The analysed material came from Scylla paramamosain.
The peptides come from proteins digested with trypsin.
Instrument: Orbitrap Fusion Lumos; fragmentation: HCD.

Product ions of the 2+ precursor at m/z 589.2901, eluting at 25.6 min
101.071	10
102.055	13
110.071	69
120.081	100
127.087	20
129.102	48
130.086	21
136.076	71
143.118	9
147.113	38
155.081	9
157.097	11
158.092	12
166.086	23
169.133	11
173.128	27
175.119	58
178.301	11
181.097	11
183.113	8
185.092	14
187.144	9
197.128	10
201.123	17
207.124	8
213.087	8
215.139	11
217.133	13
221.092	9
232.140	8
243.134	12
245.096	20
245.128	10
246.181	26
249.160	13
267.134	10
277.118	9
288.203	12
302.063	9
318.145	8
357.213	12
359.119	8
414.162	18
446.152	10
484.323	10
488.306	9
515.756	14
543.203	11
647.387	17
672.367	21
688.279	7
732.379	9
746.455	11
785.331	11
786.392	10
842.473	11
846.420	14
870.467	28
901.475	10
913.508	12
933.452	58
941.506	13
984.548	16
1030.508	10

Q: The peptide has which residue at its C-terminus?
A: Lysine (K)

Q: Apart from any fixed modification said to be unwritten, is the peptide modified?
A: Negative.

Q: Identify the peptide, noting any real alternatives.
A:
1) FPSNDELEVK [99%]

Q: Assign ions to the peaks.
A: 147.11 [y1], 246.18 [y2], 488.31 [y4], 732.38 [y6], 846.42 [y7], 933.45 [y8], 1030.51 [y9], 515.76 [y9^2], 245.13 [b2], 129.10 [y1-H2O], 130.09 [y1-NH3], 357.21 [y3-H2O], 217.13 [a2], 359.12 [int. NDE], 414.16 [int. PSND], 446.15 [int. SNDE], 543.20 [int. PSNDE], 102.06 [E immonium], 120.08 [F immonium]